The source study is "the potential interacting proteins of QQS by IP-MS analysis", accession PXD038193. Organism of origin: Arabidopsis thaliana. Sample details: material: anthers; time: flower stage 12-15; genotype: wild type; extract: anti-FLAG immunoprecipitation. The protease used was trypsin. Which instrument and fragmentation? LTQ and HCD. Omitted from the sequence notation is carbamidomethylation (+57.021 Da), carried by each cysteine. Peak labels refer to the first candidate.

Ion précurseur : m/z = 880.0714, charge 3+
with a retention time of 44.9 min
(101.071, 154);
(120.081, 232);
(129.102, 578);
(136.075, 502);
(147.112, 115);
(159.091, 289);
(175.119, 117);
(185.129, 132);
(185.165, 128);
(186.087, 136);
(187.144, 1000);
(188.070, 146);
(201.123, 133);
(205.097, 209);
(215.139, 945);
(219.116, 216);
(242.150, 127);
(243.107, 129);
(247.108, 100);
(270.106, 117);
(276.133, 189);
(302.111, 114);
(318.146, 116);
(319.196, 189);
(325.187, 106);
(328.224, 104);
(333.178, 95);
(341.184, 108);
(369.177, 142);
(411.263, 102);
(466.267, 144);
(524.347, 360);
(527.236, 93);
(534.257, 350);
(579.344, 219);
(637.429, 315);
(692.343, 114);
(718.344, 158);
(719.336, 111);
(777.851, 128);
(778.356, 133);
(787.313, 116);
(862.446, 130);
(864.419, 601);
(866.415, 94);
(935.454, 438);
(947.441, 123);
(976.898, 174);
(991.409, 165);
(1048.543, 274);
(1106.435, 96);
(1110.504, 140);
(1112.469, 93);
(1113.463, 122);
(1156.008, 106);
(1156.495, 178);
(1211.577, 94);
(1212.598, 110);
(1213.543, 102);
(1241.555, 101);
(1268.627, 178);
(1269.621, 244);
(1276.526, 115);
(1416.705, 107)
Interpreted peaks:
147.112: y1
333.178: y3
787.313: y7
991.409: y9
1106.435: y10
976.898: y17++
1112.469: y20++
1156.008: y21++
215.139: b2
328.224: b3
129.102: y1-H2O
187.144: a2
101.071: imm Q
120.081: imm F
Best match: TLISSAITNQETCLDGFSHDDADK
Certainty: very likely, 90%
Molecular formula: C109H172N30O44S
Mass error: +2.2 ppm
Bonds covered: 9 of 23
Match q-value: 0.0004
Precursor neutral mass: 2637.192 Da